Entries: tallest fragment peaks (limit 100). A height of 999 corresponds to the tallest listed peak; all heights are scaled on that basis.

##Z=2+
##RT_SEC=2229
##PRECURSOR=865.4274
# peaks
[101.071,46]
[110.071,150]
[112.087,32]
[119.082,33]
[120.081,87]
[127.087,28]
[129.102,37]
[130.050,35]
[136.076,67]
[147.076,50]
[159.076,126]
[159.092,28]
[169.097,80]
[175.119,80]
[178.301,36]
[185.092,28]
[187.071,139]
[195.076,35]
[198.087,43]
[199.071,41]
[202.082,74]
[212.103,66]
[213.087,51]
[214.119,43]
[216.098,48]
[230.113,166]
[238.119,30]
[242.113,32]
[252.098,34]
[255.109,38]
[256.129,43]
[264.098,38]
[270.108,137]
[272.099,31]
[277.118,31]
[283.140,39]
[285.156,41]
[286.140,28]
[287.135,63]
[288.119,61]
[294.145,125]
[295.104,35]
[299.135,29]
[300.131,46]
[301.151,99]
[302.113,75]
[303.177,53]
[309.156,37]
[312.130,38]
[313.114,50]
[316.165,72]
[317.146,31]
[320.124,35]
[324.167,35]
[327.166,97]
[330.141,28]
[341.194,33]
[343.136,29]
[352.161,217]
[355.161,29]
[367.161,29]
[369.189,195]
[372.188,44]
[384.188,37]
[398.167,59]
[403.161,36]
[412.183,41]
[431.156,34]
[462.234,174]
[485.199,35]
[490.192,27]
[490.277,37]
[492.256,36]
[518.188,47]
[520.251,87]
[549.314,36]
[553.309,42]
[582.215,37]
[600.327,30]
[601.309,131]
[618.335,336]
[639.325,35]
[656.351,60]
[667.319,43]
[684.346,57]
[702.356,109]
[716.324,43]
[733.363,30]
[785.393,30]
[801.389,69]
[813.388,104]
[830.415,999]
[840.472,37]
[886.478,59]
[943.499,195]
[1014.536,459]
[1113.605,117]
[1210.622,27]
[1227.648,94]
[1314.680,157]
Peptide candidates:
  DATQSNVAIPDRPAFQ | 99%
Mods: none
Calculated monoisotopic mass: 1728.8431 Da
Intensity explained: 66%
Stretches of unproven order: D1-A2, P13-A14
Annotated peaks:
147.08  y1
294.15  y2
462.23  y4
618.34  y5
733.36  y6
830.42  y7
943.50  y8
1014.54  y9
1113.61  y10
1227.65  y11
1314.68  y12
187.07  b2
288.12  b3
716.32  b7
130.05  y1-NH3
277.12  y2-NH3
601.31  y5-NH3
813.39  y7-NH3
1210.62  y11-NH3
270.11  b3-H2O
398.17  b4-H2O
485.20  b5-H2O
159.08  a2
169.10  internal PA
185.09  internal PD-CO
198.09  internal QS-H2O
202.08  internal SN
212.10  internal TQ-H2O
213.09  internal PD
214.12  internal NV
216.10  internal QS
230.11  internal TQ
283.14  internal ATQ-H2O
285.16  internal NVA
299.14  internal TQS-H2O
301.15  internal ATQ
312.13  internal QSN-H2O
316.17  internal PAF
317.15  internal TQS
330.14  internal QSN
369.19  internal PDR
372.19  internal SNVA
684.35  internal PDRPAF
101.07  imm Q
112.09  imm R-NH3
120.08  imm F

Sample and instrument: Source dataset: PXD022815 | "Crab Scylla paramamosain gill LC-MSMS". Material from Scylla paramamosain was analysed. Digest: trypsin. Measured on Orbitrap Fusion Lumos (HCD).